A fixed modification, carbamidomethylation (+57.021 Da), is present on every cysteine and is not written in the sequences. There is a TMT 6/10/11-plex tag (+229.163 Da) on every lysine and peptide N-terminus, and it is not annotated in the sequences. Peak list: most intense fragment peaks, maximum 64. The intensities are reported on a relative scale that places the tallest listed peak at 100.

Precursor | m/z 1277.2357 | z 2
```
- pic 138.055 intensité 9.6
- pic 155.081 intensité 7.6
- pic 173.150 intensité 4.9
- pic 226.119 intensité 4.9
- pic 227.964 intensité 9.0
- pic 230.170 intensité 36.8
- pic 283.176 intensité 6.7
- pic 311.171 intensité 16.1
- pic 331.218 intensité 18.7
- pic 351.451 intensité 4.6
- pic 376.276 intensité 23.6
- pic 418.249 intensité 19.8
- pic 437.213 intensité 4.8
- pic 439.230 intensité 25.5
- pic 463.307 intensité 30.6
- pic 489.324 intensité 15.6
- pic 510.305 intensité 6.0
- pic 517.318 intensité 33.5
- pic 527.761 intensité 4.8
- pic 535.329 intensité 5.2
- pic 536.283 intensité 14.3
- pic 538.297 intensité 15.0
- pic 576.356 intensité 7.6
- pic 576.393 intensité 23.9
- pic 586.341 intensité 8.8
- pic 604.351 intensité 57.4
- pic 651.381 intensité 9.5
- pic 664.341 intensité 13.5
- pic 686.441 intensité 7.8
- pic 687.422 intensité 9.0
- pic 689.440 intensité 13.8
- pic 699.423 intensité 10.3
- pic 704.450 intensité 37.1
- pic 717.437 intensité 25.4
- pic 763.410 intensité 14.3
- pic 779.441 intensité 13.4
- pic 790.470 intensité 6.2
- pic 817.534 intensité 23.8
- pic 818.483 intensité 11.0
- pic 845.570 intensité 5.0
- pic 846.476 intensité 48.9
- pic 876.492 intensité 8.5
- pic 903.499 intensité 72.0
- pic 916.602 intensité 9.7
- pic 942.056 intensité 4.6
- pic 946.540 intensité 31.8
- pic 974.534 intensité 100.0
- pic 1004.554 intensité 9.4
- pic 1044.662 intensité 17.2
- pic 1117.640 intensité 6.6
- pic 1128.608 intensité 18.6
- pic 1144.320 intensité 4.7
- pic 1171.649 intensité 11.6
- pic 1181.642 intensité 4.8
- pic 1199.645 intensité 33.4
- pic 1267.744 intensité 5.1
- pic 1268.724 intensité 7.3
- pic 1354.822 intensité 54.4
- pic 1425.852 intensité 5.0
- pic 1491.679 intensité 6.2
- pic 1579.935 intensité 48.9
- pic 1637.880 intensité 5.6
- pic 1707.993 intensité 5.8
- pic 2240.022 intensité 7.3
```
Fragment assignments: y1 (376.276), y2 (463.307), y3 (576.393), y4 (704.450), y5 (817.534), y6 (916.602), y7 (1044.662), y11 (1354.822), y12 (1425.852), y14 (1579.935), y14(2+) (790.470), y16 (1707.993), b1 (331.218), b2 (418.249), b3 (517.318), b4 (604.351), b5 (717.437), b6 (846.476), b7 (903.499), b8 (974.534), b10 (1128.608), b11 (1199.645), b16 (1637.880), y4-H2O (686.441), y4-NH3 (687.422), b4-H2O (586.341), b5-H2O (699.423), b11-H2O (1181.642), a3 (489.324), a4 (576.356), a5 (689.440), a6 (818.483), a8 (946.540), a11 (1171.649), p-NH3(2+) (1268.724), internal PG (155.081), internal GAP (226.119), internal PGGV (311.171), internal PGAPGG (437.213), internal PGGVQ (439.230), internal PGGVQV (538.297), tag ion (230.170)
Matches:
* TSVSIEGAPGAPGGVQVIQISK (prob. 0.99)

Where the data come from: The sample under study is from Drosophila melanogaster. Sample details: material: embryos; time: 18-24 h after egg laying; extract: anti-HA immunoprecipitation; mixed conditions: BRWD3-HA IP and Oregon-R control IP, 3 replicates each. Enzymatic digestion was performed using trypsin. Instrument: Orbitrap Fusion (fragmentation by HCD).